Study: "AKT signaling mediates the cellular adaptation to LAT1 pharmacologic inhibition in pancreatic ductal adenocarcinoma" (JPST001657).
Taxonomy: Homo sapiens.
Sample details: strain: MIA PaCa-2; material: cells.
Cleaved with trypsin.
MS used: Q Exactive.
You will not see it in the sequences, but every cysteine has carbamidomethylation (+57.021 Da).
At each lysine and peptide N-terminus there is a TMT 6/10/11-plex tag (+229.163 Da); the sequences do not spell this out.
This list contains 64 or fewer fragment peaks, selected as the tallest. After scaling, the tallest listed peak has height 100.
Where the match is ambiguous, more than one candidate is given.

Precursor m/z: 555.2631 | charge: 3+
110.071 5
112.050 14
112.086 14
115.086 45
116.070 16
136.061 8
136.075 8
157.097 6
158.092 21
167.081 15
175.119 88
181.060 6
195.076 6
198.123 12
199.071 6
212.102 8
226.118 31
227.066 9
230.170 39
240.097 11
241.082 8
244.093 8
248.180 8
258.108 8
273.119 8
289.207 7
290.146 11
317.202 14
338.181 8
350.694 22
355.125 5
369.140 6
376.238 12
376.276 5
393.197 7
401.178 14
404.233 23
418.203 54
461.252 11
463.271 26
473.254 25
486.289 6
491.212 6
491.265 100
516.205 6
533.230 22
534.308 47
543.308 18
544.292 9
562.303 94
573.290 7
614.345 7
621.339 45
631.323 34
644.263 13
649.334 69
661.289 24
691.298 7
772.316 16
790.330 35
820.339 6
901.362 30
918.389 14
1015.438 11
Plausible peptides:
1. SSSASPQEQDQDR, probability 99%
Modifications: only the fixed ones; Chemical formula: C62[13C]4H107N20[15N]O29; Monoisotopic mass: 1662.7648 Da; Share of listed intensity explained: 78%; Backbone bonds with an ion: 12 of 12; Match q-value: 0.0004; Source protein: DNA-directed RNA polymerase, mitochondrial (POLRMT, O00411); Organism: Homo sapiens
Peak identities: 491.27 b3, 562.30 b4, 175.12 y1, 649.33 b5, 418.20 y3, 534.31 a4, 621.34 a5, 230.17 whole tag, 790.33 y6, 631.32 b5-18, 226.12 internal PQ, 901.36 y7-17, 463.27 a3, 473.25 b3-18, 661.29 y5, 404.23 b2, 533.23 y4, 158.09 y1-17, 772.32 y6-18, 401.18 y3-17, 112.09 Imm-R-17, 317.20 b1, 918.39 y7, 644.26 y5-17, 376.24 a2, 198.12 internal PQ-28, 1015.44 y8, 240.10 internal QE-18, 290.15 y2, 544.29 b4-18, 258.11 internal QE, 244.09 internal QD, 273.12 y2-17, 289.21 a1, 516.21 y4-17
Another precursor seems to contribute: AAGGGAGSSEDDAQSR (3+, m/z 555.59): 486.29 b4, 543.31 b5, 614.35 b6, 691.30 y6, 820.34 y7